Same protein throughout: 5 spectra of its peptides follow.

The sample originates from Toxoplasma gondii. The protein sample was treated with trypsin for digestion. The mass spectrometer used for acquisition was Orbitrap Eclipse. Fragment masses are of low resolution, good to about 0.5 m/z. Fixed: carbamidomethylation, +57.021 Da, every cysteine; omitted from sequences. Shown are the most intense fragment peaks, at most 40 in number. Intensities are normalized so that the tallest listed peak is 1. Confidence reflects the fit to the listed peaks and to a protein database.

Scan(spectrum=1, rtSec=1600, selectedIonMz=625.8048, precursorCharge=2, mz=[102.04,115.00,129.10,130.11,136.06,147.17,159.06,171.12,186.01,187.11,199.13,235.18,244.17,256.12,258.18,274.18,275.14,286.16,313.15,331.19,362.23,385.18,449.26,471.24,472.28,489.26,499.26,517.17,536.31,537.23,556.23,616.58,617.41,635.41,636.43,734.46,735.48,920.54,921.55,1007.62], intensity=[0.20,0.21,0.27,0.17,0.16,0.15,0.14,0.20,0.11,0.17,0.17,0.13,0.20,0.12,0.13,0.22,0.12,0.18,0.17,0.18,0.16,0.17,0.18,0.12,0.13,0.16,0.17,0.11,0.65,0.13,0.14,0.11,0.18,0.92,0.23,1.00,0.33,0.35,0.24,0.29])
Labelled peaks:
y1 +K 147.17
y3 +SQ 362.23
y4 +S 449.26
y5 +S 536.31
y6 +V 635.41
y7 +V 734.46
y8 +W 920.54
y9 +S 1007.62
b2 +GG 115.00
b3 +E 244.17
b4 +S 331.19
b5 +W 517.17
y2-NH3 258.18
b4-H2O 313.15
b5-H2O 499.26
a5 489.26
immonium W 159.06
y5 isotope 537.23
y6 isotope 636.43
y7 isotope 735.48
y8 isotope 921.55
Assignment: GGESWVVSSSQK
Probability correct: 99%

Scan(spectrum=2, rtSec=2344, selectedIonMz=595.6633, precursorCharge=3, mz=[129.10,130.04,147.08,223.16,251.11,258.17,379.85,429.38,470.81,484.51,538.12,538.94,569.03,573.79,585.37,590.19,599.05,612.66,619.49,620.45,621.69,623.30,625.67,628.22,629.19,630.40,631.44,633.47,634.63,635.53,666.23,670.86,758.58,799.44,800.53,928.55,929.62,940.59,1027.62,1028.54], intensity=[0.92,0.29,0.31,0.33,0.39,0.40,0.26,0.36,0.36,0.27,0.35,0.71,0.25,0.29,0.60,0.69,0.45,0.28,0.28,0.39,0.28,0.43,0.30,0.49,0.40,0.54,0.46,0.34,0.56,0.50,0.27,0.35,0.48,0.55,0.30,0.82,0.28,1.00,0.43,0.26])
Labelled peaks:
y1 +K 147.08
y5 630.40
y6 +K 758.58
y6++ 379.85
y7++ +V 429.38
b2 +TR 258.17
b5 +PTE 585.37
b7 +VD 799.44
b8 +E 928.55
b9 +V 1027.62
b7 isotope 800.53
b8 isotope 929.62
b9 isotope 1028.54
Assignment: TRPTEVDEVKLLQEK
Probability correct: 99%

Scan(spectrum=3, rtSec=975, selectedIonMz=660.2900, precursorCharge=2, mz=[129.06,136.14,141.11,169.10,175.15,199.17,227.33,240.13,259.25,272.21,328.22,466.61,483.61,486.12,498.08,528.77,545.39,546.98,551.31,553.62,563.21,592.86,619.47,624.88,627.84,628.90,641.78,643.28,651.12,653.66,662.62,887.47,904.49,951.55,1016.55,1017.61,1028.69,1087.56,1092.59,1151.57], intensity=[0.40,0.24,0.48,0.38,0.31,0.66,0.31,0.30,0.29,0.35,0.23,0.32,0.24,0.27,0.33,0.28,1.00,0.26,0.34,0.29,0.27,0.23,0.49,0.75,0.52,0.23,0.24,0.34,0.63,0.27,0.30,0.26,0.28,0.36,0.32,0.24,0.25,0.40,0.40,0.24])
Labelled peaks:
y1 +R 175.15
y2 +P 272.21
y5 +SEM 619.47
y8 +GM[Oxidation]Q 951.55
y10 +AE 1151.57
y11++ +P 624.88
b2 +AP 169.10
b3 +A 240.13
a2 141.11
precursor-H2O++ 651.12
Assignment: APAEGM[Oxidation]QSEMPR
Probability correct: 98%

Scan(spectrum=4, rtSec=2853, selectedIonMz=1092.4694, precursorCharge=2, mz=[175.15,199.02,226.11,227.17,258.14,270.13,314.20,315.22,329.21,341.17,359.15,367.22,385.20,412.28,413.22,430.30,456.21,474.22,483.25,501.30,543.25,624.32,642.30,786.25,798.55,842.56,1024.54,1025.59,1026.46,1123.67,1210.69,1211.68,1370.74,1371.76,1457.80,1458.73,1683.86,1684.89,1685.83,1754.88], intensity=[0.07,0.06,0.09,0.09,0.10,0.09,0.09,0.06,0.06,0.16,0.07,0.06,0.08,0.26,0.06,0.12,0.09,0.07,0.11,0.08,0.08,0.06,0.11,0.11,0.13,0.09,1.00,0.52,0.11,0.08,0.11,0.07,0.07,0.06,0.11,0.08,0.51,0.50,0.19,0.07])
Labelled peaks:
y1 +R 175.15
y7 798.55
y9 +PE 1024.54
y10 +V 1123.67
y11 +S 1210.69
y12 +C 1370.74
y13 +S 1457.80
y15 +PE 1683.86
y15++ 842.56
y16 +A 1754.88
b3 +ADA 258.14
b4 +T 359.15
b5 +A 430.30
b6 +A 501.30
b4-H2O 341.17
b5-H2O 412.28
b6-H2O 483.25
b5-H2O isotope 413.22
y9 isotope 1025.59
y11 isotope 1211.68
y12 isotope 1371.76
y13 isotope 1458.73
y15 isotope 1684.89
Assignment: ADATAAPESCSVPESCASFAR
Probability correct: 99%

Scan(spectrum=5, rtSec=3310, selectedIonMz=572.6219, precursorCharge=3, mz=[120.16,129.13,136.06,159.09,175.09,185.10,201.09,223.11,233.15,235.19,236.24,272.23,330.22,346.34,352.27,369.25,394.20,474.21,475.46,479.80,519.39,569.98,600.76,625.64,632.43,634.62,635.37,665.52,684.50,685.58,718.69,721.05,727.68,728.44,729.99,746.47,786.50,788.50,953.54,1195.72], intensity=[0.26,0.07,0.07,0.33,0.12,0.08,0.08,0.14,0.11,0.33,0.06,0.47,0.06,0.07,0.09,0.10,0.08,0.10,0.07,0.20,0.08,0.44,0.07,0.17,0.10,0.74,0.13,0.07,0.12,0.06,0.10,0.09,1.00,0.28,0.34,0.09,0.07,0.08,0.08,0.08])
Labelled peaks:
y1 +R 175.09
y2 +P 272.23
y3 +P 369.25
y3++ 185.10
y10++ 519.39
y11++ +T 569.98
y12++ +E 634.62
y13++ +W 727.68
y3-NH3 352.27
y12-H2O++ 625.64
y13-H2O++ 718.69
b12-H2O++ 665.52
a2 235.19
immonium F 120.16
immonium W 159.09
Assignment: DFWETRPGATSVPPR
Probability correct: 99%

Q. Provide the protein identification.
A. Kinesin motor domain-containing protein (TGME49_267370, S8EYX5).